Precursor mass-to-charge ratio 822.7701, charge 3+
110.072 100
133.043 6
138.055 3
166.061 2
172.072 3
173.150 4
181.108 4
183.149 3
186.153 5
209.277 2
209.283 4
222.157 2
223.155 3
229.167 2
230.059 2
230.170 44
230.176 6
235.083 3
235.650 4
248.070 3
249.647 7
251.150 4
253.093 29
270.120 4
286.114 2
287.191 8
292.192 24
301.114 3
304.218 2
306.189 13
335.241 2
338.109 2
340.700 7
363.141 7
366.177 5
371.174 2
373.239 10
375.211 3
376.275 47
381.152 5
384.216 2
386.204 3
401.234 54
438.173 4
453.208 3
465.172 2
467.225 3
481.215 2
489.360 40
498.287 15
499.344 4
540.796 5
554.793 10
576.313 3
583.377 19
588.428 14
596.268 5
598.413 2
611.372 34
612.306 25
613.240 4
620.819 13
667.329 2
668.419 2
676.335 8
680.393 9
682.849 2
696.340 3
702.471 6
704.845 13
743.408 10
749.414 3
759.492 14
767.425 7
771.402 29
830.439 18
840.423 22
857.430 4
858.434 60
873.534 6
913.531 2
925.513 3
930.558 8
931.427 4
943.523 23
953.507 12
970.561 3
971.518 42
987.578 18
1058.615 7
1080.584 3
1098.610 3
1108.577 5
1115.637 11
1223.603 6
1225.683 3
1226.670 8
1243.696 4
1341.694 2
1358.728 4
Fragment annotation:
110.07  immonium H
858.43  b6
401.23  b2
376.28  y1
230.17  whole tag
971.52  b7
489.36  y2
611.37  b4
253.09  HD internal
771.40  b5
612.31  b9++
943.52  a7
840.42  b6-H2O
583.38  a4
987.58  y8
830.44  a6
498.29  b3
759.49  y5
588.43  y3
704.85  b11++
953.51  b7-H2O
1115.64  y10
373.24  a2
743.41  a5
554.79  b8++
676.34  b10++
930.56  y7
1226.67  y11-NH3
287.19  b1
1058.62  y9
873.53  y6
1223.60  b9
133.04  immonium C(cam)
702.47  y4
366.18  LHD internal
381.15  HDQ internal
1108.58  b8
931.43  b17-NH3++
1243.70  y11
438.17  HDQG internal
251.15  LH internal
1358.73  y12
301.11  DQG internal
970.56  y8-NH3
453.21  SLHD internal
1098.61  y10-NH3
248.07  C(cam)S internal
1080.58  a8
172.07  GN internal
223.16  LH-CO internal
230.06  C(cam)S-H2O internal
913.53  y7-NH3
286.11  NGN internal
371.17  PIC(cam) internal
667.33  b10-H2O++
1341.69  y12-NH3
Likeliest peptide: (tmt)-GNPIC(cam)SLHDQGAGGNGNVLK(tmt) (secure)
PTMs: a TMT 6/10/11-plex tag on the N-terminus, carbamidomethylation on C5 and a TMT 6/10/11-plex tag on K20
Elemental formula: C98[13C]8H174N30[15N]2O33S
Theoretical neutral mass: 2465.2851 Da
Error: +1.4 ppm
Matched intensity: 81%
Species: Homo sapiens
Order not shown by the fragments: none

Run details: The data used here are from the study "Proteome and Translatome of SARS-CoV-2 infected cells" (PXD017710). Species of origin: Homo sapiens. Recorded for this sample: run type: fraction series; material: cells; fraction: 7. Digest: trypsin. The mass spectrometer used was Q Exactive HF, with HCD as the fragmentation method.